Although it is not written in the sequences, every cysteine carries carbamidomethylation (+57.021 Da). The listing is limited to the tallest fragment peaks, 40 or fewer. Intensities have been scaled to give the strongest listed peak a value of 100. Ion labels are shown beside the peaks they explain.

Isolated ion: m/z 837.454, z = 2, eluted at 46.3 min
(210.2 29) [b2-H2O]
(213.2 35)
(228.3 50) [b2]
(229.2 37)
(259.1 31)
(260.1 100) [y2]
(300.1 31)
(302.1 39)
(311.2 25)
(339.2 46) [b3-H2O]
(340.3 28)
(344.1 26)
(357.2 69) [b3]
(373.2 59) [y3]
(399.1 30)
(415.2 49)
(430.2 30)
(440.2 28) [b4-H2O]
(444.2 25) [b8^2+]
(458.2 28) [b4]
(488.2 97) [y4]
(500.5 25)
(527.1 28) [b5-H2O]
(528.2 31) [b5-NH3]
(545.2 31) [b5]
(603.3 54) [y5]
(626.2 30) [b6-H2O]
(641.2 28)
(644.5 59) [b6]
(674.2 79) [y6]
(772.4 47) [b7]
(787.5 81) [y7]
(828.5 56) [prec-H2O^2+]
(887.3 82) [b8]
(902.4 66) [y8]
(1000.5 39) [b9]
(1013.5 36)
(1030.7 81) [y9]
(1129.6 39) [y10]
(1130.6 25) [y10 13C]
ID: KVETSVQDIADDLIK
Confidence: confident
Mods: none; Theoretical neutral mass: 1672.8883 Da; Explained intensity: 75%; Bond coverage: 12 of 14; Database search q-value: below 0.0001; Neutral mass: 1672.893 Da; Order taken from the database: K1-V2, I14-K15

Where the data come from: The sample analysed here came from Bacillus subtilis subsp. subtilis NCIB 3610 = ATCC 6051 = DSM 10. Recorded for this sample: strain: NCIB 3610; material: pellicle biofilm cells; time: 32 h. The protein sample was treated with trypsin for digestion. Fragmentation by HCD. MS2 resolution: low (0.5 m/z tolerance).